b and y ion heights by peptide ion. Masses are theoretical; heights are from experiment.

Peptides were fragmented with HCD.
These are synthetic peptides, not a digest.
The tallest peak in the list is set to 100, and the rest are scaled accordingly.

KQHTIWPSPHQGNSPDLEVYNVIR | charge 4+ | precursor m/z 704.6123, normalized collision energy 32
[664.378,100] = y5+
[763.446,55] = y6+
[905.935,54] = b16++
[501.314,41] = y4+
[892.489,29] = y7+
[1026.998,24] = b18++
[608.352,18] = b5+
[175.119,16] = y1+
[962.477,15] = b17++
[962.979,14] = y17++
[794.431,14] = b6+
[799.895,13] = b14++
[288.203,11] = y2+
[387.271,11] = y3+
[397.719,9] = b6++
[1005.573,6] = y8+
[1076.532,6] = b19++
[756.379,5] = b13++
[604.292,5] = b16+++
[394.220,4] = b3+
[495.267,3] = b4+
[332.692,3] = y5++
[1120.600,3] = y9+
[670.847,3] = b11++
[978.516,3] = b8+
[1212.627,3] = b10+
[538.288,3] = b9++
[699.357,2] = b12++
[489.761,2] = b8++
[257.161,2] = b2+
[533.599,2] = b14+++
[382.227,2] = y6++
[606.817,2] = b10++
[919.463,2] = y16++
[718.024,2] = b19+++
[1011.506,2] = y18++
[446.245,1] = b7++
[1217.652,1] = y10+
[1340.686,1] = b11+
[843.415,1] = b22+++
[870.937,1] = y15++
[642.322,1] = y17+++
[738.378,1] = y13++
[685.001,1] = b18+++
[1104.545,1] = y19++
[641.987,1] = b17+++
[304.679,1] = b5++
[446.748,1] = y7++
[613.311,1] = y16+++

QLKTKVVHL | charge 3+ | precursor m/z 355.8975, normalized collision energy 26
[269.161,100] = y2+
[467.298,93] = y4+
[132.102,81] = y1+
[368.229,79] = y3+
[348.724,31] = y6++
[412.771,29] = y7++
[467.795,26] = b8++
[469.313,25] = y8++
[595.393,18] = y5+
[234.152,17] = y4++
[696.440,15] = y6+
[300.197,12] = b5++
[298.200,12] = y5++
[471.293,11] = b4+
[349.732,6] = b6++
[242.150,3] = b2+

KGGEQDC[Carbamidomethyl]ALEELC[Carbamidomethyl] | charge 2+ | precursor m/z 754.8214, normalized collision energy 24
[179.048,100] = y1+
[292.133,54] = y2+
[609.259,50] = b11++
[1217.510,49] = b11+
[1330.594,34] = b12+
[959.425,26] = b9+
[544.737,25] = b10++
[1088.468,23] = b10+
[846.341,13] = b8+
[665.801,10] = b12++
[421.175,10] = y3+
[550.218,7] = y4+
[480.216,6] = b9++
[775.304,4] = b7+
[663.302,3] = y5+
[615.273,3] = b6+
[423.674,2] = b8++
[500.246,2] = b5+
[734.339,1] = y6+
[894.370,1] = y7+
[1137.455,1] = y9+
[186.124,1] = b2+
[1009.396,1] = y8+

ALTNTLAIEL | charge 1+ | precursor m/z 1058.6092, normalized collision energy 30
[501.267,100] = b5+
[685.388,70] = b7+
[400.219,64] = b4+
[614.351,58] = b6+
[286.176,54] = b3+
[185.128,27] = b2+
[798.472,14] = b8+
[374.229,8] = y3+
[261.145,7] = y2+

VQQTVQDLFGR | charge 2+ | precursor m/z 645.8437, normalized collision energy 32
[1063.553,100] = y9+
[935.495,71] = y8+
[228.134,70] = b2+
[735.378,66] = y6+
[834.447,40] = y7+
[492.293,36] = y4+
[607.320,30] = y5+
[379.209,20] = y3+
[232.140,18] = y2+
[356.193,12] = b3+
[457.241,8] = b4+
[175.119,6] = y1+
[556.309,1] = b5+
[1191.612,1] = y10+
[368.193,1] = y6++
[532.280,1] = y9++
[596.309,1] = y10++
[417.727,1] = y7++
[468.251,1] = y8++

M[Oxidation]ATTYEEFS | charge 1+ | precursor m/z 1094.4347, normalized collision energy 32
[219.080,100] = b2+
[320.127,32] = b3+
[421.175,19] = b4+
[584.238,14] = b5+
[253.118,12] = y2+
[713.281,12] = b6+
[842.324,8] = b7+
[106.050,4] = y1+

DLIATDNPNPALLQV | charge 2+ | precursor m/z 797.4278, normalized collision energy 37
[229.118,100] = b2+
[342.202,38] = b3+
[246.145,17] = y2+
[413.239,9] = b4+
[640.403,7] = y6+
[954.453,6] = b9+
[359.229,5] = y3+
[118.086,4] = y1+
[743.357,4] = b7+
[1122.543,4] = b11+

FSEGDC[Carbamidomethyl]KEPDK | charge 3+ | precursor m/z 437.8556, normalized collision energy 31
[582.745,100] = y10++
[359.193,51] = y3+
[474.708,44] = y8++
[147.113,40] = y1+
[388.684,35] = y6++
[948.409,34] = y8+
[539.229,27] = y9++
[776.361,18] = y6+
[262.140,16] = y2+
[488.235,10] = y4+
[616.330,8] = y5+
[235.108,7] = b2+

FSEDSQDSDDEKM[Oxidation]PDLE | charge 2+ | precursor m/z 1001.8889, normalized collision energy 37
[473.224,100] = y4+
[235.108,60] = b2+
[261.145,52] = y2+
[479.177,31] = b4+
[148.060,21] = y1+
[620.260,18] = y5+
[748.355,13] = y6+
[364.150,13] = b3+
[566.209,12] = b5+
[809.295,5] = b7+
[877.397,4] = y7+
[1194.483,4] = y10+
[1107.451,4] = y9+